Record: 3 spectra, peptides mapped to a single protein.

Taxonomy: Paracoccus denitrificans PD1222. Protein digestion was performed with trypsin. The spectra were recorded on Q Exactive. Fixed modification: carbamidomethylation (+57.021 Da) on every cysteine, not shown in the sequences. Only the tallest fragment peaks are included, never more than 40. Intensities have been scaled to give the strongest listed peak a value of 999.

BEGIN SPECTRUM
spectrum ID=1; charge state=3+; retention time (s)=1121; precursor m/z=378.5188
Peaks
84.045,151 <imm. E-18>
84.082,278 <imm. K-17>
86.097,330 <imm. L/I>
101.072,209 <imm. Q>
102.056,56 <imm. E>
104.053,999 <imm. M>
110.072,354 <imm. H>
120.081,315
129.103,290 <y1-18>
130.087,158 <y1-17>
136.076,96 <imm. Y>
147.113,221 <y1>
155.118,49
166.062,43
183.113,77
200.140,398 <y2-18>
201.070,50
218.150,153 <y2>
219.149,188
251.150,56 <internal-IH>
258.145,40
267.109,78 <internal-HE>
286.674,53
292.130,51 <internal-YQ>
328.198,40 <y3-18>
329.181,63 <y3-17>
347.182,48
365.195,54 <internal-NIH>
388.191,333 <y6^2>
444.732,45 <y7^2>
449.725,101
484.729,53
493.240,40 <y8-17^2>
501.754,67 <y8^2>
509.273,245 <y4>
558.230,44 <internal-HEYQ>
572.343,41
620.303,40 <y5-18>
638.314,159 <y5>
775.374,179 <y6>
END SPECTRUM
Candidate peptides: {"MNIHEYQAK": "99%"}

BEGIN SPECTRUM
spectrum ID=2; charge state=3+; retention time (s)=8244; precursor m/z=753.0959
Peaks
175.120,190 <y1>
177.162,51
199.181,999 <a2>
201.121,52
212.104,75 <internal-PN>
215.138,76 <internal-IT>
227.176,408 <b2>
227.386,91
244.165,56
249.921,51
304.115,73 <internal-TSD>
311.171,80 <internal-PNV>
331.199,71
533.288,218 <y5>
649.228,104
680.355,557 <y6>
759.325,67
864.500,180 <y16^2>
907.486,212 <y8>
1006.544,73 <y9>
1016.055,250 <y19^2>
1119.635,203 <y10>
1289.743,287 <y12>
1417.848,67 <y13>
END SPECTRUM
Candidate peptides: {"IITSDPNVKGILVNIFGGIMR": "99%"}

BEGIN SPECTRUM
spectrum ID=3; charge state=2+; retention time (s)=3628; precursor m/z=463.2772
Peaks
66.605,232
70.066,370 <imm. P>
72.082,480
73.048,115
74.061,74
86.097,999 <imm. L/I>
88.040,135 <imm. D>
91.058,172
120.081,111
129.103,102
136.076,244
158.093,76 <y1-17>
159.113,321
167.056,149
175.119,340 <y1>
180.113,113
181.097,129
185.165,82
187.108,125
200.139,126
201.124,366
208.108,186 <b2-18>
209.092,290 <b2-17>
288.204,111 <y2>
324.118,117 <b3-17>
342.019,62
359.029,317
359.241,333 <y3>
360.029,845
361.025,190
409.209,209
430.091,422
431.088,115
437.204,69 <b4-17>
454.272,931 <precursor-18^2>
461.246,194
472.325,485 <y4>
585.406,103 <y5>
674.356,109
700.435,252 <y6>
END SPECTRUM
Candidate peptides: {"QPDILALR": "99%"}

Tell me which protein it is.
Succinate--CoA ligase [ADP-forming] subunit beta (sucC, A1AZH7).

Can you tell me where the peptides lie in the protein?
MNIHEYQAK (1-9), QPDILALR (236-243), IITSDPNVKGILVNIFGGIMR (314-334).

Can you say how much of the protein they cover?
38 of 397 residues covered (10%).